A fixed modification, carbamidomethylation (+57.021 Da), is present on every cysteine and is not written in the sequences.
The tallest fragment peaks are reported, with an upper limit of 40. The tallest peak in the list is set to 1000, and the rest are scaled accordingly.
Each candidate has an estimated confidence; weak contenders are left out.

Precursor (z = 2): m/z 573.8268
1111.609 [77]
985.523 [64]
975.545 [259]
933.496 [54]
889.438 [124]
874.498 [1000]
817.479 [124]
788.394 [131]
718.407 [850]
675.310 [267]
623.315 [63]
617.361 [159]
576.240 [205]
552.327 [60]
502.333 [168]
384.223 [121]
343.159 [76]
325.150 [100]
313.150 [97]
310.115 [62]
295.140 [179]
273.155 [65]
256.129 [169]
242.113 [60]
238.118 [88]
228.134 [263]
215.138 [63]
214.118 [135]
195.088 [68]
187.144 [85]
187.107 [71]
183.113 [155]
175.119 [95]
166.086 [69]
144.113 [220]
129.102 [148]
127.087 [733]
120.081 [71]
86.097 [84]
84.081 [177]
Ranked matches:
  K[+43.0058]TGVTDTILR [80%]
  [+43.0058]-KTGVTDTILR [10%]
Neutral mass: 1145.639 Da
Marked peaks, taking the likeliest candidate: imm L/I (86.097), a1 (144.113), y1 (175.119), TI-CO internal (187.144), TI internal (215.138), b2-NH3 (256.129), b2 (273.155), b3-NH3 (313.150), y4 (502.333), y5 (617.361), y6 (718.407), y7 (817.479), y8 (874.498), y9 (975.545)

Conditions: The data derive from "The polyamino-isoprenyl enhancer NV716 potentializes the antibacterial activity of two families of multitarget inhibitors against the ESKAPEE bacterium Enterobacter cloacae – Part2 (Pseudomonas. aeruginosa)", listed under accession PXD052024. The sample was taken from Pseudomonas aeruginosa BWHPSA046. Recorded for this sample: strain: PAO1; material: total cell lysate; extract: streptavidin enrichment of desthiobiotin-clicked proteins. The peptides result from digestion with trypsin. Mass spectrometer used: Q Exactive Plus. Peaks come from MaxQuant's processed lists, in which most multiply charged fragments are given as 1+.